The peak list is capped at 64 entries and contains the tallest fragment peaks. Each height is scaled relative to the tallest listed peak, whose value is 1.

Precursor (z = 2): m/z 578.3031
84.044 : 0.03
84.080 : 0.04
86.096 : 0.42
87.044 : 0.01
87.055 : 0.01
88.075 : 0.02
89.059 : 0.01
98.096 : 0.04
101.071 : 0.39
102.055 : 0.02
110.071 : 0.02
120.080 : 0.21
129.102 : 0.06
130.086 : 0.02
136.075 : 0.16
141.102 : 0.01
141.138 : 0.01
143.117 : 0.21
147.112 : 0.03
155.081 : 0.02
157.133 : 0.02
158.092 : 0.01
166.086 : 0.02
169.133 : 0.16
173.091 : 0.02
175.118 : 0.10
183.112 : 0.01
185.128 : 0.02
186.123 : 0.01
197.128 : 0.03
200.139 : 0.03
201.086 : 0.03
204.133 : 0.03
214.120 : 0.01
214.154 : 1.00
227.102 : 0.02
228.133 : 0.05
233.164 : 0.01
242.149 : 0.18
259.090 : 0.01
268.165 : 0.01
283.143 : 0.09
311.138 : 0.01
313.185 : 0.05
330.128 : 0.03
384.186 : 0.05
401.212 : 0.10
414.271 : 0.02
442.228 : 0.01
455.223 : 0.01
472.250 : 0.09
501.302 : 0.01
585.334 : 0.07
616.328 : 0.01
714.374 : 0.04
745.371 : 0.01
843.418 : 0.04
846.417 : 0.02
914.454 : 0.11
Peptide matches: {"(+57.02)-AIAEELAPER": "75%", "something else": "25%"}
Ions assigned: 84.04 imm(E-18), 86.10 imm(L/I), 101.07 a1, 102.06 imm(E), 157.13 internal IA-28, 158.09 y1-17, 173.09 internal AE-28, 175.12 y1, 185.13 internal IA, 201.09 internal AE, 214.15 a2, 227.10 internal PE, 242.15 b2, 259.09 internal EE, 313.19 b3, 330.13 internal AEE, 384.19 y3-17, 401.21 y3, 442.23 b4, 455.22 y4-17, 472.25 y4, 585.33 y5, 714.37 y6, 843.42 y7, 914.45 y8

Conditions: Protease used: trypsin. Frag. method: HCD.